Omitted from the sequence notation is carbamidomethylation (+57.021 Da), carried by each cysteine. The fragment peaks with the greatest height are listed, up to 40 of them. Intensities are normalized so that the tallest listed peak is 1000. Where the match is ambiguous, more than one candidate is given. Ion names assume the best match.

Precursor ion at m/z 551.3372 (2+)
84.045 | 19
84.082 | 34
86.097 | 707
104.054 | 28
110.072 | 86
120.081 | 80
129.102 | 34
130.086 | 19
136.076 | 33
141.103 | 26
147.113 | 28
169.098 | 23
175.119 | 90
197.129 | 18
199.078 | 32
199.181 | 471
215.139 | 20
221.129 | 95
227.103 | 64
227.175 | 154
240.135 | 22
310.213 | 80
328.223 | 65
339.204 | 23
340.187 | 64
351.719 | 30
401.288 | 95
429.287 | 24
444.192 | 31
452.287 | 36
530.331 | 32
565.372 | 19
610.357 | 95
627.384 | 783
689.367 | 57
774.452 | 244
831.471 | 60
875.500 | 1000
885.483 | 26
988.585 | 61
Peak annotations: 175.119 = y1, 401.288 = y3, 530.331 = y4, 627.384 = y5, 774.452 = y6, 875.500 = y7, 988.585 = y8, 227.175 = b2, 328.223 = b3, 610.357 = y5-NH3, 310.213 = b3-H2O, 199.181 = a2, 197.129 = int. IT-H2O, 215.139 = int. IT, 227.103 = int. PE, 340.187 = int. PEL, 84.045 = Imm-E-H2O, 86.097 = Imm-L/I, 120.081 = Imm-F
Candidate sequences:
  LITFPELLR | high
PTMs: none; Elemental formula: C53H88N12O13; Monoisotopic mass: 1100.6594 Da; Precursor mass error: +0.4 ppm; Bonds covered: 7 of 8; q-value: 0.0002; Protein: tRNA-2-methylthio-N(6)-dimethylallyladenosine synthase (miaB, A0A0B7GV77); Location: 220-228; Precursor neutral mass: 1100.660 Da; Residues the ladder does not order: none

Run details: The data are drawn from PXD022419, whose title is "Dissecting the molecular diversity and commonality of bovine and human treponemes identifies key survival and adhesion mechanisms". Sample details: organism: Treponema phagedenis; material: cell pellet. The proteins were cleaved with trypsin. Data acquired on Q Exactive.